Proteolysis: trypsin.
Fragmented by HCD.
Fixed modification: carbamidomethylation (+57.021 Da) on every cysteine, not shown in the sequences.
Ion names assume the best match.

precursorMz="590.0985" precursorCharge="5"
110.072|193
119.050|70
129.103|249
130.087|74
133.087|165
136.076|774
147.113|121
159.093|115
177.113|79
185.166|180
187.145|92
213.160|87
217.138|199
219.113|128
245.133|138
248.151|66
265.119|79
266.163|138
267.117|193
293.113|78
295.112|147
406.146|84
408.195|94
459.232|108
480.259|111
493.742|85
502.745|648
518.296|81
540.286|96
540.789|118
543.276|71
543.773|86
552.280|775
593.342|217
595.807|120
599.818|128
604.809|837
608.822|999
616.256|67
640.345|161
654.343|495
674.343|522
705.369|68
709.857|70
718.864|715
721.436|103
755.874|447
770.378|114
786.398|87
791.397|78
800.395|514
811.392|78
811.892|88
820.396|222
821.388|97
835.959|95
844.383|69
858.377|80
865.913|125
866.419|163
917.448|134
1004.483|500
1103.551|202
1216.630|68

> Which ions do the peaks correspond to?
147.113: y1
518.296: y4
770.378: y6
917.448: y7
459.232: y7^2
1004.483: y8
502.745: y8^2
1103.551: y9
552.280: y9^2
1216.630: y10
608.822: y10^2
674.343: y11^2
755.874: y12^2
820.396: y13^2
266.163: b2
480.259: b4
593.342: b5
721.436: b6
540.286: b9^2
604.809: b10^2
654.343: b11^2
718.864: b12^2
800.395: b13^2
865.913: b14^2
129.103: y1-H2O
130.087: y1-NH3
493.742: y8-H2O^2
543.276: y9-H2O^2
599.818: y10-H2O^2
811.392: y13-H2O^2
248.151: b2-H2O
595.807: b10-H2O^2
709.857: b12-H2O^2
791.397: b13-H2O^2
185.166: int. VL-CO
213.160: int. VL
217.138: int. ML-CO
245.133: int. ML
265.119: int. EY-CO
267.117: int. YM-CO
293.113: int. EY
295.112: int. YM
408.195: int. YML
110.072: imm(H)
136.076: imm(Y)
159.093: imm(W)
540.789: b9^2 M+1
543.773: y9-H2O^2 M+1
811.892: y13-H2O^2 M+1
866.419: b14^2 M+1

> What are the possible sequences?
HKDVLKWGDEVEYMLVSFDHENKK, confident

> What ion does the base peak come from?
The peak at m/z 608.822 comes from y10^2, that is, the last 10 residues (LVSFDHENKK), charge 2+.

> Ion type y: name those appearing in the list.
y1, y4, y6, y7, y8, y9, y10, y11, y12 and y13.

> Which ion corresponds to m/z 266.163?
It is b2 at m/z 266.163: the first 2 residues (HK), charge 1+.

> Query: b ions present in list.
b2, b4, b5, b6, b9, b10, b11, b12, b13 and b14.